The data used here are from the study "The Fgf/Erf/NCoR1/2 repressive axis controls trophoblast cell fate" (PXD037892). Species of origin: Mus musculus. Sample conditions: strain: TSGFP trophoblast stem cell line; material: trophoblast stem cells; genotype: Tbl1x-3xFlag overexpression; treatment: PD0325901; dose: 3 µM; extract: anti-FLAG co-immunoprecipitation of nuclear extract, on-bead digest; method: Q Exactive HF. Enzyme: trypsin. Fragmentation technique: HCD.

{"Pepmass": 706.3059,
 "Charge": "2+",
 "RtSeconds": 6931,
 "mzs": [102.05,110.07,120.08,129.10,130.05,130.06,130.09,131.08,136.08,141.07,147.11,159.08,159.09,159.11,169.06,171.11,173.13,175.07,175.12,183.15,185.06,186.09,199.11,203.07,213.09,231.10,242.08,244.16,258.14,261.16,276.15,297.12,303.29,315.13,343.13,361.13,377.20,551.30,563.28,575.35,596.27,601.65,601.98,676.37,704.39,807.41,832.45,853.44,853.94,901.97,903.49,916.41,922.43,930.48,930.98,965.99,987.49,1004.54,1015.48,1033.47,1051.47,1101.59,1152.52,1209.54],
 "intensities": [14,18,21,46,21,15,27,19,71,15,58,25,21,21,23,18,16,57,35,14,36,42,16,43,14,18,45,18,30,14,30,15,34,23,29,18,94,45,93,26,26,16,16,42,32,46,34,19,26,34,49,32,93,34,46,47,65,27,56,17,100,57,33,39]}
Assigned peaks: 147.11 [y(1) +K], 276.15 [y(2) +E], 377.20 [y(3) +T], 563.28 [y(4) +W], 676.37 [y(5) +L], 807.41 [y(6) +M], 922.43 [y(7) +D], 1051.47 [y(8) +E], 1152.52 [y(9) +T], 1209.54 [y(10) +G], 203.07 [b(2) +DS], 361.13 [b(4) +GT], 129.10 [y(1)-18], 130.09 [y(1)-17], 258.14 [y(2)-18], 1033.47 [y(8)-18], 596.27 [y(10)-18(2+)], 185.06 [b(2)-18], 242.08 [b(3)-18], 343.13 [b(4)-18], 175.07 [a(2)], 131.08 [internal GT-28], 141.07 [internal GT-18], 159.08 [internal GT], 213.09 [internal TE-18], 231.10 [internal TE], 102.05 [E immonium], 159.09 [W immonium]
Peptide: DSGTEDMLWTEK (99%)
PTMs: none
Formula: C59H90N14O24S
Calculated mass: 1410.5973 Da
Share of listed intensity explained: 51%
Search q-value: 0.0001
Protein: ATPase family AAA domain-containing protein 5 (Atad5, Q4QY64)
Residues: 1031-1042
Taxon: Mus musculus
Neutral mass: 1410.597 Da
Residues the ladder does not order: D1-S2